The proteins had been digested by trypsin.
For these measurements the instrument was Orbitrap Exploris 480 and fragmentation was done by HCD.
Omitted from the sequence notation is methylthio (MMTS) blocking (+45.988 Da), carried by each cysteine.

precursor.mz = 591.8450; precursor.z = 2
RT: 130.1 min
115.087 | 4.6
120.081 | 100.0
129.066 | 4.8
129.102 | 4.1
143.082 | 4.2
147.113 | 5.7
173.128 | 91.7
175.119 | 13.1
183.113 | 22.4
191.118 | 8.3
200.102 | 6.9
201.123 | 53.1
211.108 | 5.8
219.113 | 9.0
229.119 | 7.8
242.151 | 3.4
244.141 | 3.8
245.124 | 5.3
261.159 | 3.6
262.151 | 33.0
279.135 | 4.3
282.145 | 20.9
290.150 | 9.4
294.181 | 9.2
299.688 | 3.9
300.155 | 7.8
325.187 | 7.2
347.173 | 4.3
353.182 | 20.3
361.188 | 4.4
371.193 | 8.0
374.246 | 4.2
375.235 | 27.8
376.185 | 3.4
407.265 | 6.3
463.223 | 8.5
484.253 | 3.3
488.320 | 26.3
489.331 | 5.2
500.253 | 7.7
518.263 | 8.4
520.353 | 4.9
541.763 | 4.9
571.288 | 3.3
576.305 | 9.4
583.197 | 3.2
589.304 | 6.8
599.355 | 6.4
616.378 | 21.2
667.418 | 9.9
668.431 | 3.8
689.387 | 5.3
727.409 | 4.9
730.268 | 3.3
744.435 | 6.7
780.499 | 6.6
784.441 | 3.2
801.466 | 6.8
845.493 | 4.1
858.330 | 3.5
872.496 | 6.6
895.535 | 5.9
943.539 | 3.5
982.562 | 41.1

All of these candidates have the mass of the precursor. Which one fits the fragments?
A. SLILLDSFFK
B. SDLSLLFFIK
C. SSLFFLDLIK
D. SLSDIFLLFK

Option D. Count the b and y ions that match: 4 for A, 4 for B, 2 for C and 9 for D.

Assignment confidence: confident, 99%
Assignments: F immonium at 120.081, a2+ at 173.128, b2+ at 201.123, y8+ at 982.562, b2-H2O+ at 183.113, y5+ at 667.418, y2+ at 294.181, int DI at 229.119, y6+ at 780.499, y3+ at 407.265, y7+ at 895.535, y1+ at 147.113, y4+ at 520.353, int IFL at 374.246, y1-H2O+ at 129.102, int IF at 261.159, int DIF at 376.185